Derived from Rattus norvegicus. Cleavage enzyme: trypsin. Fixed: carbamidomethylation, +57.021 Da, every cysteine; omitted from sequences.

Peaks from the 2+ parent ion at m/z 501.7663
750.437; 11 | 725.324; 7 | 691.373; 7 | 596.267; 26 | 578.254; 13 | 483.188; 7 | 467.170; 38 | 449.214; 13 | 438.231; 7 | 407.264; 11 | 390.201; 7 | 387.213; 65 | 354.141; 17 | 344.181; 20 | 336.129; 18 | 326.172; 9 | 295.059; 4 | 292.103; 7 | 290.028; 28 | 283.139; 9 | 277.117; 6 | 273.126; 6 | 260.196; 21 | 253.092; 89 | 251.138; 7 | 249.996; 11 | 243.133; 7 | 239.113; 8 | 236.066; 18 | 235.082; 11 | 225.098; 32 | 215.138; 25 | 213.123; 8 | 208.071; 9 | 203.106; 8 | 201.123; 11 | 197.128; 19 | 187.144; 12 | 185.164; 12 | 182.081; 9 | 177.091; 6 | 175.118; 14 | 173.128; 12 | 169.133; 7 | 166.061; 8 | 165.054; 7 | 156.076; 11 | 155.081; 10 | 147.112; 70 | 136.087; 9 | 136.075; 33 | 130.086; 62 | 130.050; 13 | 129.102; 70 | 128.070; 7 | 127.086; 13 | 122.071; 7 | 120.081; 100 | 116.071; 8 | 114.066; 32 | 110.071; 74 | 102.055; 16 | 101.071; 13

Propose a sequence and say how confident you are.
DHTLEFLK
How sure: very strong, 98%

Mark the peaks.
147.112 (y1), 260.196 (y2), 407.264 (y3), 750.437 (y6), 253.092 (b2), 354.141 (b3), 596.267 (b5), 129.102 (y1-18), 130.086 (y1-17), 235.082 (b2-18), 336.129 (b3-18), 449.214 (b4-18), 578.254 (b5-18), 725.324 (b6-18), 225.098 (a2), 187.144 (internal TL-28), 197.128 (internal TL-18), 215.138 (internal TL), 239.113 (internal HT), 243.133 (internal LE), 277.117 (internal EF), 326.172 (internal TLE-18), 344.181 (internal TLE), 390.201 (internal LEF), 102.055 (imm E), 110.071 (imm H), 120.081 (imm F)

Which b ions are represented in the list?
b2, b3 and b5.

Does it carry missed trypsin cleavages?
Missed cleavages: none.

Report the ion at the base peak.
Ion imm F is the peak at m/z 120.081: the immonium ion of phenylalanine.